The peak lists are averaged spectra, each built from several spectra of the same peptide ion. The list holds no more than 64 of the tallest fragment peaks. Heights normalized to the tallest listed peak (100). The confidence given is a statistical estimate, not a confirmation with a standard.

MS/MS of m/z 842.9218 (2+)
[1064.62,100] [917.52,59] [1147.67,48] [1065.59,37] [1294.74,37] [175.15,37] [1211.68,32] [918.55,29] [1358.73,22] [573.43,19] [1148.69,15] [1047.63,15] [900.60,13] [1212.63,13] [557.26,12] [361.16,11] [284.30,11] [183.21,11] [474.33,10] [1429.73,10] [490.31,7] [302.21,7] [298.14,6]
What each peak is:
175.15 y1 +R
573.43 y5
917.52 y8 +NTE
1064.62 y9 +F
1211.68 y10 +M[Oxidation]
1358.73 y11 +F
1429.73 y12 +A
474.33 b5
900.60 y8-NH3
1047.63 y9-NH3
1294.74 b12-H2O
918.55 y8 iso1
1065.59 y9 iso1
1212.63 y10 iso1
Proposed sequence: ALAAFM[Oxidation]FNTEEAVVR (confidence 0.99)
Modified residues: oxidation on M6
Elemental formula: C75H117N19O23S
Calculated mass: 1683.8290 Da
Explained intensity: 77%

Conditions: The material is from Zea mays. Spectra were acquired by HCD fragmentation. The fragment scans are low resolution (about ±0.5 m/z).